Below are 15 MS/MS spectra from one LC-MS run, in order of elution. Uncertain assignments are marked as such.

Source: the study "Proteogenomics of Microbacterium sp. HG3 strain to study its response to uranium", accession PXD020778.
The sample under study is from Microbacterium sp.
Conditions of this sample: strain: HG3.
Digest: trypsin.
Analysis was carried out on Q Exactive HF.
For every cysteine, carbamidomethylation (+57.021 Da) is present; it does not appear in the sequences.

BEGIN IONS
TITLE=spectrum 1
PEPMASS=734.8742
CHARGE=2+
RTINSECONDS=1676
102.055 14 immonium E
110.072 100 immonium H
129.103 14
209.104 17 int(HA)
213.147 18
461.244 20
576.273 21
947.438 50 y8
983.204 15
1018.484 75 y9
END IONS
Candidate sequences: {"LTVHALDDAETQR": "about even, 60%"}

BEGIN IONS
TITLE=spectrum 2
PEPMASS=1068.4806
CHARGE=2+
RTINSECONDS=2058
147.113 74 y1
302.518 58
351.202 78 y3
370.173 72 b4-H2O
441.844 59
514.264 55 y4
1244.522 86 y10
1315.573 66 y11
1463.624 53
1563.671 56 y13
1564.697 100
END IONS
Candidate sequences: {"TGTQGQTFADENKDEYGFK": "highly likely, 90%"}
Formula: C92H134N24O35
Share of listed intensity explained: 64%
Bonds covered: 6 of 18
Order not shown by the fragments: T1-Q6, T7-F8, D10-E15, G17-F18

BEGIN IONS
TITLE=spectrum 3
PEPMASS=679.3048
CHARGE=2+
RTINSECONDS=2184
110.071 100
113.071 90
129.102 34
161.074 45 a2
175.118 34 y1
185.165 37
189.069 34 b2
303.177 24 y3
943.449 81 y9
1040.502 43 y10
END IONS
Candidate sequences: {"GMEPPADEIDGAR": "highly likely, 90%"}
Formula: C55H88N16O22S
Share of listed intensity explained: 50%
Bonds covered: 5 of 12
Order not shown by the fragments: G1-M2, P5-D10, G11-A12

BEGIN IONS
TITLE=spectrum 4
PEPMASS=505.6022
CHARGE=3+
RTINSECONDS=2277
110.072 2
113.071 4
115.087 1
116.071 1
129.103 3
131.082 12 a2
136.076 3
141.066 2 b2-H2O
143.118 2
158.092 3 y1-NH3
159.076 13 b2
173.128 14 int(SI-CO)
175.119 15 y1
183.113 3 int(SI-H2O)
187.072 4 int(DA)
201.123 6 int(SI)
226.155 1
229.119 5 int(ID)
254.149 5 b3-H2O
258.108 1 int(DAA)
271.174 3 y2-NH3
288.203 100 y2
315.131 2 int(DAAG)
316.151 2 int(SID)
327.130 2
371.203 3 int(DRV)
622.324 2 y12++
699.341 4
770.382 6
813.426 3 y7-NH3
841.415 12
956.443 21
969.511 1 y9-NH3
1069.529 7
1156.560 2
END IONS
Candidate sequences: {"ASIDAAGVGDRVDIR": "highly likely, 90%"}
Formula: C62H107N21O23
Share of listed intensity explained: 73%
Bonds covered: 4 of 14
Order not shown by the fragments: A1-S2, D4-D13

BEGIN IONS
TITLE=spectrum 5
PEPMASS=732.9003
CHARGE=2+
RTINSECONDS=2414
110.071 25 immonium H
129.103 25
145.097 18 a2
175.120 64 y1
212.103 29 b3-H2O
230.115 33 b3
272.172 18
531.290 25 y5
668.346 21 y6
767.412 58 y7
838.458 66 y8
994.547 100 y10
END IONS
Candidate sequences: {"ATGAGLGVAVHAIGDR": "highly likely, 90%"}
Formula: C62H105N21O20
Share of listed intensity explained: 91%
Bonds covered: 7 of 15
Order not shown by the fragments: A1-G3, A4-L6, G7-V8, A12-D15

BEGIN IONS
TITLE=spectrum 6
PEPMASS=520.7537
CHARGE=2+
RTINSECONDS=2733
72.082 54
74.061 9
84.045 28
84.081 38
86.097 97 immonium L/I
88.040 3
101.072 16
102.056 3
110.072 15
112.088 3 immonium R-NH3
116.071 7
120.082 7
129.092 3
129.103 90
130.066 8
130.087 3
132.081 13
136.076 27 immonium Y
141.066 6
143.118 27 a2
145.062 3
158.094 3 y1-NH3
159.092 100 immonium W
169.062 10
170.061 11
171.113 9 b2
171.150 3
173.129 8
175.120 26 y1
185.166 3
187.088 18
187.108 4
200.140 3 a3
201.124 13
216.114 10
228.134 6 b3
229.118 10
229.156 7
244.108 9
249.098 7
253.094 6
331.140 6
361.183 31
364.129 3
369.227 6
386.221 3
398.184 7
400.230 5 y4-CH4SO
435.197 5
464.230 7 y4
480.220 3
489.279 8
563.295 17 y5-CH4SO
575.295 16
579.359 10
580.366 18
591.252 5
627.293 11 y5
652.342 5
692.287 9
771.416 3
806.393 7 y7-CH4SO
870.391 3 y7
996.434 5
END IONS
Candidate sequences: {"GLGWYAAM(ox)R": "almost certain, 98%"}
Formula: C47H69N13O12S
Share of listed intensity explained: 38%
Bonds covered: 5 of 8
Order not shown by the fragments: G1-L2, A6-M8

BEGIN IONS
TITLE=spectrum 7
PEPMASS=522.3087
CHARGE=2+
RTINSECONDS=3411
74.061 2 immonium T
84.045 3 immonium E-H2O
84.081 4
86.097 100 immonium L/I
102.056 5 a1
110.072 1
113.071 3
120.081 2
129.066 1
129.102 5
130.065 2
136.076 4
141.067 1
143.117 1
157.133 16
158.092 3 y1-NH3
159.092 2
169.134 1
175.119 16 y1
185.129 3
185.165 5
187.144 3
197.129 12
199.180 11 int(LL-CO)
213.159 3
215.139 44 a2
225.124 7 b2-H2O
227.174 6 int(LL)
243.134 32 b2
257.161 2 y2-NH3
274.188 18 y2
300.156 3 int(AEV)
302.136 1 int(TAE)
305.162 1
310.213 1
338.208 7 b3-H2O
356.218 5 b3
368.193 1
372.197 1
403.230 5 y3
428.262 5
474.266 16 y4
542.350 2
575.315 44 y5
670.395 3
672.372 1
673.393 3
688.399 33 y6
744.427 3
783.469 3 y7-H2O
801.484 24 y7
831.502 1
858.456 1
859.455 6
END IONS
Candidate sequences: {"ELLLTAEVR": "almost certain, 99%"}
Formula: C46H82N12O15
Share of listed intensity explained: 79%
Bonds covered: 7 of 8
From protein: Transcription-repair-coupling factor (mfd, A0AAD3ZZ97)
Order not shown by the fragments: E1-L2

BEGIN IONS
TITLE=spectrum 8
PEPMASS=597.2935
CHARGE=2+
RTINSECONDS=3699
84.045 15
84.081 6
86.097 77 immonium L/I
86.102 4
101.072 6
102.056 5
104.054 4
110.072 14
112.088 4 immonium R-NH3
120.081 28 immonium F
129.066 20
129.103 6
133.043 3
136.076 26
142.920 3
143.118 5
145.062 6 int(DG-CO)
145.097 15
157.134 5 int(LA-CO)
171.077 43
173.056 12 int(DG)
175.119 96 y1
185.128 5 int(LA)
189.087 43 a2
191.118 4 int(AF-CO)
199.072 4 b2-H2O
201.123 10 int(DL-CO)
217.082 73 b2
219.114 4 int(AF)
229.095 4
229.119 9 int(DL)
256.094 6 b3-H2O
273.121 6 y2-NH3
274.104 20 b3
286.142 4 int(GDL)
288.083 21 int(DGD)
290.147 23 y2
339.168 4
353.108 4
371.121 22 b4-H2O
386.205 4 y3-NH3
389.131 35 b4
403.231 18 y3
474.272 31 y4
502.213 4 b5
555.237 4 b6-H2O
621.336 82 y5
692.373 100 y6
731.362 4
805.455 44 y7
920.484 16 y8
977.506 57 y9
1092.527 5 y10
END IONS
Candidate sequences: {"TDGDLAFAIDR": "almost certain, 99%"}
Formula: C51H80N14O19
Share of listed intensity explained: 82%
Bonds covered: 10 of 10
From protein: Phosphate ABC transporter substrate-binding protein PstS (pstS, A0ACD4B4D9)
Order not shown by the fragments: none

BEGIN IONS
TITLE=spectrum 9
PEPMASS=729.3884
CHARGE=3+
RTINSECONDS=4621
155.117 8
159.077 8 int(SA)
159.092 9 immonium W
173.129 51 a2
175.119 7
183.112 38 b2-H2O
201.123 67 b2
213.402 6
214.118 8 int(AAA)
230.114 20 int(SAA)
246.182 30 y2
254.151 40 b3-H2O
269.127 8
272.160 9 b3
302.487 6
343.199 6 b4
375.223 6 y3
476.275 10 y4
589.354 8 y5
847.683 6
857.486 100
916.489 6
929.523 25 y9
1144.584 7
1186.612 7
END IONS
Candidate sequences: {"LSAAATWLGDRDPGSVLTEVK": "highly likely, 90%"}
Formula: C96H156N26O32
Share of listed intensity explained: 67%
Bonds covered: 8 of 20
From protein: Uncharacterized protein (MLI01_31970, A0A4Y4BC04)
Order not shown by the fragments: L1-S2, A5-D12, P13-V16, V20-K21

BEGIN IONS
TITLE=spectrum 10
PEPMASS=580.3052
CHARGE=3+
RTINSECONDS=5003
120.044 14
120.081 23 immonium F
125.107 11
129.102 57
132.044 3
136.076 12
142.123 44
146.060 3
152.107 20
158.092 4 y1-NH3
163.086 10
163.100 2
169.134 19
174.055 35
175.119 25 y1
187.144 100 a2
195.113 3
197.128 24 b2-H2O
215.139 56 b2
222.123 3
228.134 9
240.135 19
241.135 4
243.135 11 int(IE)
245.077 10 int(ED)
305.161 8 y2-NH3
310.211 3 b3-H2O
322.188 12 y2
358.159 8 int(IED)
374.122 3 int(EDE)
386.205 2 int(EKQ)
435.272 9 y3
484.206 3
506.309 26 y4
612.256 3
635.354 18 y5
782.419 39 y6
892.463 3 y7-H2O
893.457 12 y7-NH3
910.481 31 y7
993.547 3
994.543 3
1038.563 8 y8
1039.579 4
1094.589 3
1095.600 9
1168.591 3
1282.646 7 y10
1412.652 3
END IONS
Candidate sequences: {"LTIEDEKQFEALFR": "almost certain, 99%"}
Formula: C79H123N19O25
Share of listed intensity explained: 60%
Bonds covered: 10 of 13
From protein: Valine--tRNA ligase (valS, A0AAD3X5E4)
Order not shown by the fragments: L1-T2, I3-E4, D5-E6

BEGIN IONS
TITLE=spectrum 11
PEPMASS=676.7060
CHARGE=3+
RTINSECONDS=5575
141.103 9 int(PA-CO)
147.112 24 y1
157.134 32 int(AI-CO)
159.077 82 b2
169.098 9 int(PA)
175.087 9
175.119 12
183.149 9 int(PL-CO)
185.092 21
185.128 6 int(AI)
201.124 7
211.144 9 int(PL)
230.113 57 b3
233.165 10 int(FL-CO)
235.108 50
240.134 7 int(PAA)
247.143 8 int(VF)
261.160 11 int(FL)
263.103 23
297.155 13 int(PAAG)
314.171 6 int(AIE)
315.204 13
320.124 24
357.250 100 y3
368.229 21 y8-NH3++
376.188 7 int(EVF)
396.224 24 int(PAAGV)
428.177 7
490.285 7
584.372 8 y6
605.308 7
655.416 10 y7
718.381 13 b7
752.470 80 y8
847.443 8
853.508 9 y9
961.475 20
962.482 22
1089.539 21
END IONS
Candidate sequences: {"SAAIEVFLADGTTPAAGVPLK": "highly likely, 90%"}
Formula: C92H150N22O29
Share of listed intensity explained: 69%
Bonds covered: 9 of 20
From protein: Htaa domain-containing protein (F6W70_11720, A0AAD3X0I5)
Order not shown by the fragments: S1-A2, I4-F7, L8-T12, A16-V18, P19-L20

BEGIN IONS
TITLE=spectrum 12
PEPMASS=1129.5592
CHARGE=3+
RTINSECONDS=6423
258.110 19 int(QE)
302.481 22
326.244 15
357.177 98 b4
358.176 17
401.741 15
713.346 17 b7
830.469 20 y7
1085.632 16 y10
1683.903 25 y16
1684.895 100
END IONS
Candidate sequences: {"GAVEVQELGLYDYEHPAEDSVALATQLEALR": "about even, 60%"}

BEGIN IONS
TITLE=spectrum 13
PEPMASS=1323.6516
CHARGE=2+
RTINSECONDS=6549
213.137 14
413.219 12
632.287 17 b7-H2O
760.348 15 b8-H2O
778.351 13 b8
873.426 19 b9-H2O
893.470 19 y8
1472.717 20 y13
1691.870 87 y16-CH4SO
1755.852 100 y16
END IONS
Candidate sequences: {"VGTFGGMQIPSVAVFM(ox)DGYQLGVEK": "about even, 60%"}

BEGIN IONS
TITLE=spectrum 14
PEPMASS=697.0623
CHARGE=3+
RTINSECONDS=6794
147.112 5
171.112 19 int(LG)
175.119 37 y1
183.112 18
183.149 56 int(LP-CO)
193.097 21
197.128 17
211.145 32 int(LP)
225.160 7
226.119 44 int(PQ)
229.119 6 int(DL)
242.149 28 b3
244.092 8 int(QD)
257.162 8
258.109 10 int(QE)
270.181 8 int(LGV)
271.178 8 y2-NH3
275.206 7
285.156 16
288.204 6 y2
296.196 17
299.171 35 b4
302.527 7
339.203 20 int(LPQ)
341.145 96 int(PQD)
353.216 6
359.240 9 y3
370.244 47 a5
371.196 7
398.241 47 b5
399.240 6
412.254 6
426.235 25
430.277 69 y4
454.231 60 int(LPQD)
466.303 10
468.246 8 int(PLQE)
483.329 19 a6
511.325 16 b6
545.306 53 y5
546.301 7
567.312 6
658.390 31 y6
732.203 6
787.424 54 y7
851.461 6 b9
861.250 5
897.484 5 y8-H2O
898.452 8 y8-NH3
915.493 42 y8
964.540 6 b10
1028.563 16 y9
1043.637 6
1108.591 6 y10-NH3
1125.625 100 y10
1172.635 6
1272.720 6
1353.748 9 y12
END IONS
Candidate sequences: {"GALGVLPQDLPLQELDAAIR": "almost certain, 99%"}
Formula: C93H157N25O29
Share of listed intensity explained: 82%
Bonds covered: 16 of 19
Order not shown by the fragments: G1-L3, P7-Q8

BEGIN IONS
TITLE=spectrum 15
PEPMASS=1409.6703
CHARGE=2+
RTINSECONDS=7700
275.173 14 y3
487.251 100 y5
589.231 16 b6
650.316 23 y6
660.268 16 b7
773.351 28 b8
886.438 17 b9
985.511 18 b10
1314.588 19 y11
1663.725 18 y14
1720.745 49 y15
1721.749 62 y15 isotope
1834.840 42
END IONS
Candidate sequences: {"AMEAADALLVLGSDFPYEQFYPDGAK": "highly likely, 90%"}
Formula: C129H188N28O41S
Share of listed intensity explained: 90%
Bonds covered: 11 of 25
Order not shown by the fragments: A1-D6, S13-F15, P16-F20, P22-D23, G24-K26